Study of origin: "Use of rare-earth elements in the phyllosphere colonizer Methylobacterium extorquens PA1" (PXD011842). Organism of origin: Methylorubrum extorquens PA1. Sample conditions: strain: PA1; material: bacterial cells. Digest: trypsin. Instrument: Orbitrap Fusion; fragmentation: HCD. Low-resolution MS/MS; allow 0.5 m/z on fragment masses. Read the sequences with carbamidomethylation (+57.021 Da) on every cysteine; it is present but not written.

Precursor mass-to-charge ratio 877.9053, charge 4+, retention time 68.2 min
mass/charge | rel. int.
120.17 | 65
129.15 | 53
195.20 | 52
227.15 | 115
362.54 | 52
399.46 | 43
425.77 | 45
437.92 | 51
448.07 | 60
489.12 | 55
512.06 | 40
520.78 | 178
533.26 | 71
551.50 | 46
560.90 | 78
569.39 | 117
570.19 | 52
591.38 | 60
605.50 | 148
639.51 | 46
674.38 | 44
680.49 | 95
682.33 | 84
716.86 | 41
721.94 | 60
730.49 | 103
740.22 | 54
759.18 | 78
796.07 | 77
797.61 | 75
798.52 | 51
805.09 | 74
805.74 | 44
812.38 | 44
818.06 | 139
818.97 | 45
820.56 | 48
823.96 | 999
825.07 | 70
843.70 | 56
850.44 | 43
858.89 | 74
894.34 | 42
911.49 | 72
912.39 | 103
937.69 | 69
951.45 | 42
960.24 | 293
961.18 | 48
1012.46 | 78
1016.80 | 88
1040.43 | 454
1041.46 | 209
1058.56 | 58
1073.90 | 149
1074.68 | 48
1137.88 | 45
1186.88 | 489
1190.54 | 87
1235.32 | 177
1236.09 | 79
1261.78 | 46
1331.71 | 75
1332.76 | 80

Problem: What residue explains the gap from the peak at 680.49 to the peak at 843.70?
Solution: The two peaks differ by 163.21; this matches tyrosine (Y), residue mass 163.06.

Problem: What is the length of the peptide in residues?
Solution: 32 residues.

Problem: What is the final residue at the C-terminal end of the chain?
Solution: Lysine [K].

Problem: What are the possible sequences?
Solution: FYRGDTGNEPPENLSDEAGKAAMNTYFSEGLK
Probability correct: 99%
Alternatives: none in contention

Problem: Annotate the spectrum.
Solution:
823.96: y23^3+
1186.88: y22^2+
1040.43: b9
960.24: y18^2+
1041.46: b9 isotope
520.78: b9^2+
1235.32: y23^2+
1073.90: y20^2+
605.50: y17-H2O^3+
818.06: b23^3+ or y23-H2O^3+
569.39: b10^2+
730.49: y13^2+ or b13-H2O^2+
680.49: y6
1016.80: y19^2+ or b19-H2O^2+
682.33: b12^2+
796.07: b14^2+
797.61: b7
1331.71: y12
911.49: b8
533.26: y5
1058.56: y9
843.70: y7
129.15: y1-H2O
639.51: b5
399.46: b7^2+

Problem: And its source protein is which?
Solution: MxaD protein (mxaD, Q49142), residues 133 to 164; it is shared, with other genes numbering 2.